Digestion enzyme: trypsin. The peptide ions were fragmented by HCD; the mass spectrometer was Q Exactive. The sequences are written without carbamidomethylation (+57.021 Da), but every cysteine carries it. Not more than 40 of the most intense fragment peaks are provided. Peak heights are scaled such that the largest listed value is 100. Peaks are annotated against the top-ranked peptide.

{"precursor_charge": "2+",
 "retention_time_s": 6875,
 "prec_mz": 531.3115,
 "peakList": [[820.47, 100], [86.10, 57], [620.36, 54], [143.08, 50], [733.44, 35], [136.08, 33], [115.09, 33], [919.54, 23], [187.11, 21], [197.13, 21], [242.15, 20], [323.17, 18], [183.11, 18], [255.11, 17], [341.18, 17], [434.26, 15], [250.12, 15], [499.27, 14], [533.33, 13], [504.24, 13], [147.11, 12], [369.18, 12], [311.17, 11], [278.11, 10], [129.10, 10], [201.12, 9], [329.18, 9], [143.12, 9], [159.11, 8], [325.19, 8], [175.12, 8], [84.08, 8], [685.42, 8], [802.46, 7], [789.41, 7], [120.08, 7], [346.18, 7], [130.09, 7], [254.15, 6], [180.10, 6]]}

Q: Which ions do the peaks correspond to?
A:
147.11  y1
434.26  y4
533.33  y5
620.36  y6
733.44  y7
820.47  y8
919.54  y9
143.08  b2
242.15  b3
329.18  b4
129.10  y1-H2O
130.09  y1-NH3
802.46  y8-H2O
311.17  b4-H2O
115.09  a2
159.11  int(VS-CO)
183.11  int(SL-H2O)
187.11  int(VS)
201.12  int(SL)
84.08  imm K-NH3
86.10  imm L/I

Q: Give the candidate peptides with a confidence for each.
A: AAVSLSVSTVK - firm, 99%

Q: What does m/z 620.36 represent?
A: m/z 620.36 is due to y6, that is, the last 6 residues (SVSTVK), charge 1+.

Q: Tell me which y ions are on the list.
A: y1, y4, y5, y6, y7, y8 and y9.

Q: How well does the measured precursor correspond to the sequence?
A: theoretical_mz=531.3137; error=-4.1 ppm.

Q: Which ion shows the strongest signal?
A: Peak m/z 820.47 -> y8: the last 8 residues (SLSVSTVK), charge 1+.